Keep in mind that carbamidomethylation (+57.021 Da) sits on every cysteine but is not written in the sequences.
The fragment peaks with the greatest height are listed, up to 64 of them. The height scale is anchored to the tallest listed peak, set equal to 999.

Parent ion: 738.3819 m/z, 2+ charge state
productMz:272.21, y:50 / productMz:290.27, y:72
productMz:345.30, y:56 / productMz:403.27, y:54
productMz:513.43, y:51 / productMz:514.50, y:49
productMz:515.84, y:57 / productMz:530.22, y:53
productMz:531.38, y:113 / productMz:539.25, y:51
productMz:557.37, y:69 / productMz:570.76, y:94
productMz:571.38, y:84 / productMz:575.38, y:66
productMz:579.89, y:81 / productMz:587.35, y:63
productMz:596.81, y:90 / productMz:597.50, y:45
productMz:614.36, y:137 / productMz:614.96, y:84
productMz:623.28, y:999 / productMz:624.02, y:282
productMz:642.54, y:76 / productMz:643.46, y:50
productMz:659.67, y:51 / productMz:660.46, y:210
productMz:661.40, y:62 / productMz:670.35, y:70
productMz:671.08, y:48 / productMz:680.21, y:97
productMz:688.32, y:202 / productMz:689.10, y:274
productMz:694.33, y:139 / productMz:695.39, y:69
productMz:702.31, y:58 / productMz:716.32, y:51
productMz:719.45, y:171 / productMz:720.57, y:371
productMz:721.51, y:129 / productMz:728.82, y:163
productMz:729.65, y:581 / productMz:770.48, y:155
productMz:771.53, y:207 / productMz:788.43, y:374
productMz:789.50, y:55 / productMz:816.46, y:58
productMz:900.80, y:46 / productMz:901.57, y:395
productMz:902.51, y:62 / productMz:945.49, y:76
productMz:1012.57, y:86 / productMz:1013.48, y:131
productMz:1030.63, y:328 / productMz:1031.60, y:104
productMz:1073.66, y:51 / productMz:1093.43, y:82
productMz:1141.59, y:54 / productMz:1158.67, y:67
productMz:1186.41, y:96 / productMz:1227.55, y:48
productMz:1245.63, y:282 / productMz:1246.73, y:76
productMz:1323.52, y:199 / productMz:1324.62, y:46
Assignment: VMSQEIQEQLHK(+6)
Probability correct: 99%
Alternatives: none found
Chemical formula: C56[13C]6H104N18O21S
Mass error: -3.6 ppm
Bond coverage: 11 of 11
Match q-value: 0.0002
Protein: Cytoplasmic dynein 1 heavy chain 1 (Dync1h1, Q9JHU4)
Residues: 3253-3264
Organism: Mus musculus
Observed mass: 1474.749 Da
Residues whose order the peaks leave open: none
Peak identities:
productMz:272.21, y:50, ion:y2-H2O / productMz:290.27, y:72, ion:unknown
productMz:345.30, y:56, ion:unknown / productMz:403.27, y:54, ion:y3
productMz:513.43, y:51, ion:y4-H2O / productMz:514.50, y:49, ion:unknown
productMz:515.84, y:57, ion:y8^2 / productMz:530.22, y:53, ion:unknown
productMz:531.38, y:113, ion:y4 / productMz:539.25, y:51, ion:unknown
productMz:557.37, y:69, ion:b5-H2O / productMz:570.76, y:94, ion:y9-H2O^2
productMz:571.38, y:84, ion:unknown / productMz:575.38, y:66, ion:b5
productMz:579.89, y:81, ion:y9^2 / productMz:587.35, y:63, ion:unknown
productMz:596.81, y:90, ion:unknown / productMz:597.50, y:45, ion:unknown
productMz:614.36, y:137, ion:y10-H2O^2 / productMz:614.96, y:84, ion:unknown
productMz:623.28, y:999, ion:y10^2 / productMz:624.02, y:282, ion:unknown
productMz:642.54, y:76, ion:unknown / productMz:643.46, y:50, ion:unknown
productMz:659.67, y:51, ion:unknown / productMz:660.46, y:210, ion:y5
productMz:661.40, y:62, ion:y5+i / productMz:670.35, y:70, ion:b6-H2O
productMz:671.08, y:48, ion:unknown / productMz:680.21, y:97, ion:unknown
productMz:688.32, y:202, ion:b6 / productMz:689.10, y:274, ion:y11^2
productMz:694.33, y:139, ion:unknown / productMz:695.39, y:69, ion:unknown
productMz:702.31, y:58, ion:unknown / productMz:716.32, y:51, ion:unknown
productMz:719.45, y:171, ion:unknown / productMz:720.57, y:371, ion:unknown
productMz:721.51, y:129, ion:unknown / productMz:728.82, y:163, ion:unknown
productMz:729.65, y:581, ion:p-H2O^2 / productMz:770.48, y:155, ion:y6-H2O
productMz:771.53, y:207, ion:y6-NH3 / productMz:788.43, y:374, ion:y6
productMz:789.50, y:55, ion:y6+i / productMz:816.46, y:58, ion:b7
productMz:900.80, y:46, ion:unknown / productMz:901.57, y:395, ion:y7
productMz:902.51, y:62, ion:y7+i / productMz:945.49, y:76, ion:b8
productMz:1012.57, y:86, ion:y8-H2O / productMz:1013.48, y:131, ion:y8-NH3
productMz:1030.63, y:328, ion:y8 / productMz:1031.60, y:104, ion:y8+i
productMz:1073.66, y:51, ion:b9 / productMz:1093.43, y:82, ion:unknown
productMz:1141.59, y:54, ion:y9-NH3 / productMz:1158.67, y:67, ion:unknown
productMz:1186.41, y:96, ion:b10 / productMz:1227.55, y:48, ion:y10-H2O
productMz:1245.63, y:282, ion:y10 / productMz:1246.73, y:76, ion:y10+i
productMz:1323.52, y:199, ion:b11 / productMz:1324.62, y:46, ion:b11+i

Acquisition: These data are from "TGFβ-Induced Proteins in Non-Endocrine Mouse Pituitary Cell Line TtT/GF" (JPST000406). The analysed material came from Mus musculus. Sample details: strain: TtT/GF; material: cultured cells; silac mix: vehicle (light) and TGFβ (heavy); fraction: fraction 10. The digestion used trypsin. The instrument in this experiment was LTQ Orbitrap. Fragment tolerance: 0.5 m/z.